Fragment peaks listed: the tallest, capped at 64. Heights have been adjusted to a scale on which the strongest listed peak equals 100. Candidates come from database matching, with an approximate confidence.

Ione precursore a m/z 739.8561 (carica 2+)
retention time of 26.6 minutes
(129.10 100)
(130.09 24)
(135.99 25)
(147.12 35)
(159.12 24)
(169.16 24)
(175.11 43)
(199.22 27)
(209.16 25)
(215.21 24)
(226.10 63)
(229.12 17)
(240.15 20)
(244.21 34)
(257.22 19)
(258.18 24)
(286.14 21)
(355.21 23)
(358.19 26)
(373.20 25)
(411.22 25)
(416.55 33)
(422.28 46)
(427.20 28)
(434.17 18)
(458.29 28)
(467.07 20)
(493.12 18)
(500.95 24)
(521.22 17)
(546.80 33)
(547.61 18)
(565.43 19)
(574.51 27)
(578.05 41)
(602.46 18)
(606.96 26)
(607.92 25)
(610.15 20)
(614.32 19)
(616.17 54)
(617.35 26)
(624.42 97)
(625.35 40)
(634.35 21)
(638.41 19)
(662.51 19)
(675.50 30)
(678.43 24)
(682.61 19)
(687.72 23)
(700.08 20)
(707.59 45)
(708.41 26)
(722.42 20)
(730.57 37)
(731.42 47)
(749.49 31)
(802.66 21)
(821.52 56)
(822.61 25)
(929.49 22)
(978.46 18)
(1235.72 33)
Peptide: DKEEEVDLVM[Oxidation]QK
Assignment confidence: 0.99
Could also be: n/a
Molecular formula: C61H103N15O25S | Precursor error: +0.4 ppm | Bond coverage: 8 of 11 | Species: Homo sapiens | Observed mass: 1477.698 Da
Assigned peaks:
y1	147.12
y3	422.28
y4	521.22
y5	634.35
y6	749.49
y10	1235.72
y11++	682.61
b2	244.21
b3	373.20
y1-H2O	129.10
y2-H2O	257.22
y2-NH3	258.18
b2-H2O	226.10
b3-H2O	355.21
b5-NH3	614.32

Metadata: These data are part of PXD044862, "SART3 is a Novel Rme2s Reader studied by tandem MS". Taxonomy: Homo sapiens. Sample conditions: strain: HEK293T; material: cells; extract: GFP-Trap immunoprecipitation. The digestion used trypsin. Fragmentation: HCD; instrument: Orbitrap Fusion. The fragment scans are low resolution (about ±0.5 m/z).